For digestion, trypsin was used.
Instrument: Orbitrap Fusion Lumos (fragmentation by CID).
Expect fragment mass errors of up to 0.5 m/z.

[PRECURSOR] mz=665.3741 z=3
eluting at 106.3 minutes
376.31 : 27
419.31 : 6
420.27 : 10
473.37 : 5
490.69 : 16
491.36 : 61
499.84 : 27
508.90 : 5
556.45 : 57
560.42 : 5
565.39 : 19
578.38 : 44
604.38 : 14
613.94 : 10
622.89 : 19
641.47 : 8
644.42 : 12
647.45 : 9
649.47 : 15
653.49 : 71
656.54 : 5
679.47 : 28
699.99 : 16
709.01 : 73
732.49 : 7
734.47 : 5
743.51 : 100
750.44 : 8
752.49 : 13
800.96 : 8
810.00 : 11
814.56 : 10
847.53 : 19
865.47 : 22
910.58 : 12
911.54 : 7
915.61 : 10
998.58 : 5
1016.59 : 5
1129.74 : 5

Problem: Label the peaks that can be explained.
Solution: 376.31 y1 +K[+229.1629]; 491.36 y2 +D; 578.38 y3 +S; 679.47 y4 +T; 750.44 y5 +A; 865.47 y6 +D; 647.45 y10++; 604.38 b4; 814.56 b6 +PL; 915.61 b7 +T; 1016.59 b8 +T; 508.90 b8++; 1129.74 b9 +L; 565.39 b9++; 622.89 b10++ +D; 709.01 b12++ +AT; 752.49 b13++ +S; 810.00 b14++ +D; 473.37 y2-H2O; 560.42 y3-H2O; 732.49 y5-H2O; 847.53 y6-H2O; 998.58 b8-H2O; 499.84 b8-H2O++; 556.45 b9-H2O++; 613.94 b10-H2O++; 649.47 b11-H2O++; 699.99 b12-H2O++; 743.51 b13-H2O++; 800.96 b14-H2O++

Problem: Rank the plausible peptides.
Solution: [+229.1629]-SVSTPLTTLDATSDK[+229.1629] (99%)